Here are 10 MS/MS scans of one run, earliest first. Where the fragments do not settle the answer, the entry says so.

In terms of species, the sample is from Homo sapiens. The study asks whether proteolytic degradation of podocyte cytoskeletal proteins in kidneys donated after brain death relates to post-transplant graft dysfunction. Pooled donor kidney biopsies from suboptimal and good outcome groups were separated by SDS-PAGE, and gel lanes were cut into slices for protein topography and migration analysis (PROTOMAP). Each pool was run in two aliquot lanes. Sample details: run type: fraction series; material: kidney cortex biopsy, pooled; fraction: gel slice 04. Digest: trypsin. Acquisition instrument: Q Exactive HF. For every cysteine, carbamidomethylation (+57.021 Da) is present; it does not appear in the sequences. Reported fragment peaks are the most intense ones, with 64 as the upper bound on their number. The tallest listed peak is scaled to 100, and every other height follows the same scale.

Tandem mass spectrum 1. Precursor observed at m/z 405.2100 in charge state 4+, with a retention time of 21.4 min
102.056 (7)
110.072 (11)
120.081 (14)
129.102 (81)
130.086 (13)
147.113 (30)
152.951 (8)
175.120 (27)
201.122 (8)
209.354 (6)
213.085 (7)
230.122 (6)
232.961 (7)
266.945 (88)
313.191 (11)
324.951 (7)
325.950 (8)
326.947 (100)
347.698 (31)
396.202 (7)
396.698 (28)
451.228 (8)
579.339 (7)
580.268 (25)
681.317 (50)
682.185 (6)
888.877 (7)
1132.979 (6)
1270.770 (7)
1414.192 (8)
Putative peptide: unknown

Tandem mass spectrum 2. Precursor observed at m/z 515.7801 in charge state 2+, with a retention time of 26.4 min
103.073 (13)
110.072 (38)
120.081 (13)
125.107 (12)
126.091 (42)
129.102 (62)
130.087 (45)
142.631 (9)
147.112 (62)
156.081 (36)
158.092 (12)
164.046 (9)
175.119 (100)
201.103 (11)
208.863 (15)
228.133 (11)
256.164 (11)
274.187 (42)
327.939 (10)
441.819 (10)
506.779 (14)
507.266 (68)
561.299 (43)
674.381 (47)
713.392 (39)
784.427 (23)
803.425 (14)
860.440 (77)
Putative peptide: GLGKNEDGIK
Estimated confidence: 80%
Labelled peaks: 129.102 y1-H2O, 130.087 y1-NH3, 147.112 y1, 228.133 b3, 506.779 p-H2O 2+, 507.266 p-NH3 2+, 803.425 y7, 860.440 y8

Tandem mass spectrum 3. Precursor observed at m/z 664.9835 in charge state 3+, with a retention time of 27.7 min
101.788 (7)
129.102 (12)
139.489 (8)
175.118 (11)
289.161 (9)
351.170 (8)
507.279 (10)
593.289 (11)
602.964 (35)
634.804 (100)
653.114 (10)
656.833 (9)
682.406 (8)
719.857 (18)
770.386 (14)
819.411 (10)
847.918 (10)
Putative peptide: unidentified

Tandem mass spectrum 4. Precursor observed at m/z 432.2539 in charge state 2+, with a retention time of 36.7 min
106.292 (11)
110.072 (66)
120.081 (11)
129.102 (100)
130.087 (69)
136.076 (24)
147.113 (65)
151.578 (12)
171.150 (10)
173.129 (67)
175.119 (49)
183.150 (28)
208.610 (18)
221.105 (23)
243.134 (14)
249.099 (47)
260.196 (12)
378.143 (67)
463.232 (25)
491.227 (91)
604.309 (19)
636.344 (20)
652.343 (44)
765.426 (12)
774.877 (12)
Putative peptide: [-17.0265]-QHEIILK
Estimated confidence: 85%
Labelled peaks: 110.072 immonium H, 129.102 y1-H2O, 130.087 y1-NH3, 147.113 y1, 221.105 a2, 243.134 internal EI, 249.099 b2, 260.196 y2, 378.143 b3, 463.232 a4, 491.227 b4, 604.309 b5

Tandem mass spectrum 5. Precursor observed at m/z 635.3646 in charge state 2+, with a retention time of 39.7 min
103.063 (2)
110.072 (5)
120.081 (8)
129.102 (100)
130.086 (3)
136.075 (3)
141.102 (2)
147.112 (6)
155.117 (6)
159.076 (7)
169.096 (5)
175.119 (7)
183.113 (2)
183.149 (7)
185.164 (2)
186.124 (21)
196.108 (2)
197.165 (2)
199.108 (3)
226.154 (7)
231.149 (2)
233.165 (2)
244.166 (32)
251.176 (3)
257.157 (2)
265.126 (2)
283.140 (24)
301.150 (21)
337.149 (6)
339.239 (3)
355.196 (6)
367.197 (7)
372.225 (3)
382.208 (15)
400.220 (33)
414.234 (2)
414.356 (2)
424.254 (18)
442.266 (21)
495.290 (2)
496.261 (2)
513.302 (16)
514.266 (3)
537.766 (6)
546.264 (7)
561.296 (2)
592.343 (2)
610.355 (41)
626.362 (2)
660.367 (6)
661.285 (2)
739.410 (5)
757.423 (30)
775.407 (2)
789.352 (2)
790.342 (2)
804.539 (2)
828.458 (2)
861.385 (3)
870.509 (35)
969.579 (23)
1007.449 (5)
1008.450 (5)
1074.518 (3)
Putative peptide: DGKVIFPAPTPK
Estimated confidence: 99%
Labelled peaks: 120.081 immonium F, 129.102 y1-H2O, 130.086 y1-NH3, 141.102 internal PA-CO, 147.112 y1, 169.096 internal PA, 186.124 internal GK, 199.108 internal PT, 226.154 y2-H2O, 244.166 y2, 283.140 b3-H2O, 301.150 b3, 367.197 internal PAPT, 372.225 a4, 382.208 b4-H2O, 400.220 b4, 424.254 y4-H2O, 442.266 y4, 495.290 b5-H2O, 513.302 b5, 592.343 y6-H2O, 610.355 y6, 626.362 p-H2O 2+, 660.367 b6, 739.410 b7-H2O, 757.423 b7, 828.458 b8, 870.509 y8, 969.579 y9
Probable co-eluting peptide: DAGKAPLKIFAQDGEGQR [z=3] - 175.119 y1, 546.264 y5, 661.285 y6, 789.352 y7, 1007.449 y9

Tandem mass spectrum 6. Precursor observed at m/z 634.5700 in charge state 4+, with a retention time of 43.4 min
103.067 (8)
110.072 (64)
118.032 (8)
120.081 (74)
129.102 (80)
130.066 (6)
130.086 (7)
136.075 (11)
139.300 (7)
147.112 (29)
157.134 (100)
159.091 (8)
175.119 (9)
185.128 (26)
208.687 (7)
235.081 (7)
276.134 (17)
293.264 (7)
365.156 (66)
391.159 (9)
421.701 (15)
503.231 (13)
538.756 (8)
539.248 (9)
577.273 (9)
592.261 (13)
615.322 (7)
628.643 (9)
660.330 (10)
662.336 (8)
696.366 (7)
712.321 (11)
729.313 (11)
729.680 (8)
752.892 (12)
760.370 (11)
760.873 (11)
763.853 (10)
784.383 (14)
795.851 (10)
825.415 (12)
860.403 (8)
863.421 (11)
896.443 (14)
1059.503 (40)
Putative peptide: unassigned

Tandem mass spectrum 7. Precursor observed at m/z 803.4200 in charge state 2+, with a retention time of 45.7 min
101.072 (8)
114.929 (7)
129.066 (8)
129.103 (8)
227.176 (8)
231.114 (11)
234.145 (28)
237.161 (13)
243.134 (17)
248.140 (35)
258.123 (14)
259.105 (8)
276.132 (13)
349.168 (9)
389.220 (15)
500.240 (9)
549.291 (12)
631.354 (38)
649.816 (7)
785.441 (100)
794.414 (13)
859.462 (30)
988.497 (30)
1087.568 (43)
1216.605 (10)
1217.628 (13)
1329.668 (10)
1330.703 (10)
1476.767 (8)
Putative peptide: QFLEVELDQAREK via the M+1 peak
Estimated confidence: 90%
Labelled peaks: 101.072 a1, 129.103 y1-H2O, 243.134 internal LE, 248.140 a2, 258.123 b2-H2O, 259.105 b2-NH3, 276.132 b2, 389.220 b3, 500.240 b4-H2O, 631.354 y5, 794.414 p-NH3 2+, 859.462 b7, 988.497 y8, 1087.568 y9, 1216.605 y10, 1329.668 b11, 1476.767 y12

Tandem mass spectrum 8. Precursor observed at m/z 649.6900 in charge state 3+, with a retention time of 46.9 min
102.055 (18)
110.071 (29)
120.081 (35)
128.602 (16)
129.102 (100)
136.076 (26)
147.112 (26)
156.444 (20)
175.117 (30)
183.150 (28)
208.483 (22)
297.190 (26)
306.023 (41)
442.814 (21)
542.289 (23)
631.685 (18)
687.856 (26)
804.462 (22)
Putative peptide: none found

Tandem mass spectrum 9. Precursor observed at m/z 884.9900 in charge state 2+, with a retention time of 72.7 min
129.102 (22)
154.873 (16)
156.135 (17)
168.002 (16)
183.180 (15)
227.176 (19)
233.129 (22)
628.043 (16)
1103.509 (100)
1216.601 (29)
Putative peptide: ILVNILPYFAYEGTR
Estimated confidence: 60%
Labelled peaks: 227.176 b2, 1103.509 y9, 1216.601 y10

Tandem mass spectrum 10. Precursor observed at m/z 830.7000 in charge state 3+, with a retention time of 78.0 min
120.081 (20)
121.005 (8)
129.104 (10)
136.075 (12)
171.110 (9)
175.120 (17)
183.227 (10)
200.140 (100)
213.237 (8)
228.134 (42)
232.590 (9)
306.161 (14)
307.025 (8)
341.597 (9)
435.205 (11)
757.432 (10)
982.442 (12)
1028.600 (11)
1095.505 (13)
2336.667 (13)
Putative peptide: no confident match